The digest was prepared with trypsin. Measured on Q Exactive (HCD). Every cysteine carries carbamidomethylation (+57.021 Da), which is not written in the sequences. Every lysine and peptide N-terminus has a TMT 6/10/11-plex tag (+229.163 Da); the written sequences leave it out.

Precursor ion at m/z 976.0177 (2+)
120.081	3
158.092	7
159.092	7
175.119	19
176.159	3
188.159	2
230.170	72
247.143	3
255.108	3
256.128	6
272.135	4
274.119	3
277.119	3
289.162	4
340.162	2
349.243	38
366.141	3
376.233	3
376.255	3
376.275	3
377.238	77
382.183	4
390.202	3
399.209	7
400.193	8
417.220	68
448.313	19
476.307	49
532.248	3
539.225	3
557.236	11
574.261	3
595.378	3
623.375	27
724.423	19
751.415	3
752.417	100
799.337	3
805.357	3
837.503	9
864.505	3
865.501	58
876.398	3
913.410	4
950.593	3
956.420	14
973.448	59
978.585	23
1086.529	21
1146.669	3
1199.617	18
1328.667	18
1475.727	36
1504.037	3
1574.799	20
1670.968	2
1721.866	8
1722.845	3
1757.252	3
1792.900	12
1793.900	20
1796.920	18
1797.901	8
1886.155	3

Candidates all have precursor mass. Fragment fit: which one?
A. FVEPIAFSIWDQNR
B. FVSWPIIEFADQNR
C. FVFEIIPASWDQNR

Answer C: FVFEIIPASWDQNR.

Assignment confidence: 99%
Ions assigned: 175.119 y(1) | 289.162 y(2) | 417.220 y(3) | 532.248 y(4) | 805.357 y(6) | 876.398 y(7) | 973.448 y(8) | 1086.529 y(9) | 1199.617 y(10) | 1328.667 y(11) | 1475.727 y(12) | 1574.799 y(13) | 377.238 b(1) | 476.307 b(2) | 623.375 b(3) | 752.417 b(4) | 865.501 b(5) | 978.585 b(6) | 1146.669 b(8) | 158.092 y(1)-NH3 | 272.135 y(2)-NH3 | 399.209 y(3)-H2O | 400.193 y(3)-NH3 | 956.420 y(8)-NH3 | 349.243 a(1) | 448.313 a(2) | 595.378 a(3) | 724.423 a(4) | 837.503 a(5) | 950.593 a(6) | 247.143 VF internal | 256.128 PAS internal | 274.119 SW internal | 277.119 FE internal | 390.202 FEI internal | 557.236 PASWD internal | 120.081 Imm-F | 159.092 Imm-W | 230.170 tag ion